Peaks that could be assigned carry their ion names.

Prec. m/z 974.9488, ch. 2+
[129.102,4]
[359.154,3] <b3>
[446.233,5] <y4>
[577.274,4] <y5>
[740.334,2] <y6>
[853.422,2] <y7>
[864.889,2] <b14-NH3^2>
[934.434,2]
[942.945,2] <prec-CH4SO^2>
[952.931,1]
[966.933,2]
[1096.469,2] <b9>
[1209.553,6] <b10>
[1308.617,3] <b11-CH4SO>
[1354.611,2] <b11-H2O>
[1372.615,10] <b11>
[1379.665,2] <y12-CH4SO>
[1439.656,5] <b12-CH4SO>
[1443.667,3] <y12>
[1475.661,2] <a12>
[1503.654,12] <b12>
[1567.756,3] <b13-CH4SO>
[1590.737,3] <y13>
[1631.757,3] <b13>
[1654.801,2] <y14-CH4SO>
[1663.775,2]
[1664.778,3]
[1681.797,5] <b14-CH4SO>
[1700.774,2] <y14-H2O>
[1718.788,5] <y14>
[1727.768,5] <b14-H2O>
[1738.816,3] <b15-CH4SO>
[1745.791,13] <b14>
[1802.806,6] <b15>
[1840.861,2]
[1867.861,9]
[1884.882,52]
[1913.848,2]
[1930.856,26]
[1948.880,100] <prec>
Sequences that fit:
1. TEQFTAM[Oxidation]RDLYMKNGQ (99%)
Chemical formula: C82H129N23O28S2
Mass error: +0.6 ppm
Bond coverage: 10 of 15
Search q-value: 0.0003
Neutral mass: 1947.883 Da
Order taken from the database: T1-E2, T5-D9

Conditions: Sample organism: Bos taurus. Immunopeptidomics of Theileria parva-infected bovine lymphocyte cell lines with defined BoLA genotypes, to identify parasite peptides presented by BoLA-I and BoLA-DR as candidate T-cell antigens. These runs hold BoLA-DR (ILA-21) eluted peptides from individual cell lines, split into pooled odd and even HPLC fractions. Measurement was carried out with no protease digestion.